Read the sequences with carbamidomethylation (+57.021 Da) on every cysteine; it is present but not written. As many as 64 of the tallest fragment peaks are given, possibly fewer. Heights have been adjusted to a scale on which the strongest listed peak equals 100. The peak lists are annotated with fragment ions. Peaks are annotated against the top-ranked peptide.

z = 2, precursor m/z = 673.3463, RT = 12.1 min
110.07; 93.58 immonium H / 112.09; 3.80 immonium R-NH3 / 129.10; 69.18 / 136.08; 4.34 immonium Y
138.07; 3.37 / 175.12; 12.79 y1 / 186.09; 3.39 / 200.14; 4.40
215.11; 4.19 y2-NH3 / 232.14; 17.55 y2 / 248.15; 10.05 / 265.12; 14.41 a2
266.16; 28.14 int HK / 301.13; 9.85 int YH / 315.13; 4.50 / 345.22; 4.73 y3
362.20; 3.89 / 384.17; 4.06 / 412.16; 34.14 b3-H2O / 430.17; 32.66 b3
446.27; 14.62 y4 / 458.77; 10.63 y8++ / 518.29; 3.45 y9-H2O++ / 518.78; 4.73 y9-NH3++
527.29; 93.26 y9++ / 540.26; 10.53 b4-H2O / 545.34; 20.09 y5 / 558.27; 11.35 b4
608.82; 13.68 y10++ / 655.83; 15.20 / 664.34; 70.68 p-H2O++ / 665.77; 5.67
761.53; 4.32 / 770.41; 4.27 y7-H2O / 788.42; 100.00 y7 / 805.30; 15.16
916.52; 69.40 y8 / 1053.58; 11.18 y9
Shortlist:
  EYHKNEVTIGR - 99%
Mods: none
Elemental formula: C58H92N18O19
Calculated mass: 1344.6786 Da
Explained intensity: 83%
Cleavages seen: 9 of 10
Protein's organism: Myxococcus xanthus
Order taken from the database: N5-E6

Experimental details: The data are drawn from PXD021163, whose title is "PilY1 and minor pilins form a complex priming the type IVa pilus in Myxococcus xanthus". Taxonomy: Myxococcus xanthus DK 1622. Sample details: strain: DK1622 derivative. Proteins were cut into peptides with trypsin. The data come from Q Exactive.